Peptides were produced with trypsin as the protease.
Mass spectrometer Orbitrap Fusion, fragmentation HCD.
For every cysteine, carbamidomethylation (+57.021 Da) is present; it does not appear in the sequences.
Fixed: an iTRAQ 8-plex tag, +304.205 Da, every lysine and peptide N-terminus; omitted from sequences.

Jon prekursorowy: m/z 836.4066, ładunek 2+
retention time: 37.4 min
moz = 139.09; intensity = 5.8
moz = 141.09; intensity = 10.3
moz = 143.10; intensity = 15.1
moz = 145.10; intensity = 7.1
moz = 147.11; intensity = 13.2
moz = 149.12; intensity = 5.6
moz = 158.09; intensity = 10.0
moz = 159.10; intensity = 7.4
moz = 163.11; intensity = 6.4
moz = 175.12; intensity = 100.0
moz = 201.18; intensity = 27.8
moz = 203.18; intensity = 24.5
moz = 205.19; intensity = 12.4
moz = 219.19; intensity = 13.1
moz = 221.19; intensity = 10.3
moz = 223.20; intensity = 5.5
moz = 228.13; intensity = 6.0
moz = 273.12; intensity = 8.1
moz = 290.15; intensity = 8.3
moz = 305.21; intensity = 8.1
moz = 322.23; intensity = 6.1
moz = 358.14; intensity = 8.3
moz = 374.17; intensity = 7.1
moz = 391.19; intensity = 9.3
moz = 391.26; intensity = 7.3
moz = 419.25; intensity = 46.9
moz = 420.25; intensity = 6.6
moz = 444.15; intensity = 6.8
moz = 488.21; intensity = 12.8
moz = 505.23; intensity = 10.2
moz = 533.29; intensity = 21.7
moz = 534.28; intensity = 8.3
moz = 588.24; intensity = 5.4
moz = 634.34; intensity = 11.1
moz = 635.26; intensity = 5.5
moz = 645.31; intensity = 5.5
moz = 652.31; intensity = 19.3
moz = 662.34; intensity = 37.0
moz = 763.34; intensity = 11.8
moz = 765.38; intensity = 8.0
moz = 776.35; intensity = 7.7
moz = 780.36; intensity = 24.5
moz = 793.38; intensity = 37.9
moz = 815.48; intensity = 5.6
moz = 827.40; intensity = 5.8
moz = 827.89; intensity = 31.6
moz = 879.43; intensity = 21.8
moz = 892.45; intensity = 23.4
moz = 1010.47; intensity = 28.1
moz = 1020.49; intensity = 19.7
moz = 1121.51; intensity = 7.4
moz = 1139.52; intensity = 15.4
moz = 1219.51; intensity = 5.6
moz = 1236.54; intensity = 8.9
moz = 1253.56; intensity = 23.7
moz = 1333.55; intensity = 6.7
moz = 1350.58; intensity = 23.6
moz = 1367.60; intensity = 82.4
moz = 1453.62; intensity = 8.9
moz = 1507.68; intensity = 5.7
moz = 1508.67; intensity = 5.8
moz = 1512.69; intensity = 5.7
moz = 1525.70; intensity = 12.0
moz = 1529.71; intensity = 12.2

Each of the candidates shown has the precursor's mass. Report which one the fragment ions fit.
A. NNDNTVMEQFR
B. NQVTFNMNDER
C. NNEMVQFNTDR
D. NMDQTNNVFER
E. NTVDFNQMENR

Answer: C (NNEMVQFNTDR).

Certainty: 0.99
Ions assigned: 158.09 (y1-NH3), 175.12 (y1), 228.13 (VQ internal), 273.12 (y2-NH3), 290.15 (y2), 374.17 (y3-NH3), 391.19 (y3), 391.26 (a1), 419.25 (b1), 488.21 (y4-NH3), 505.23 (y4), 533.29 (b2), 634.34 (a3), 645.31 (b3-NH3), 652.31 (y5), 662.34 (b3), 763.34 (y6-NH3), 765.38 (a4), 776.35 (b4-NH3), 780.36 (y6), 793.38 (b4), 827.40 (prec-H2O 2+), 827.89 (prec-NH3 2+), 879.43 (y7), 892.45 (b5), 1010.47 (y8), 1020.49 (b6), 1121.51 (y9-H2O), 1139.52 (y9), 1236.54 (y10-NH3), 1253.56 (y10)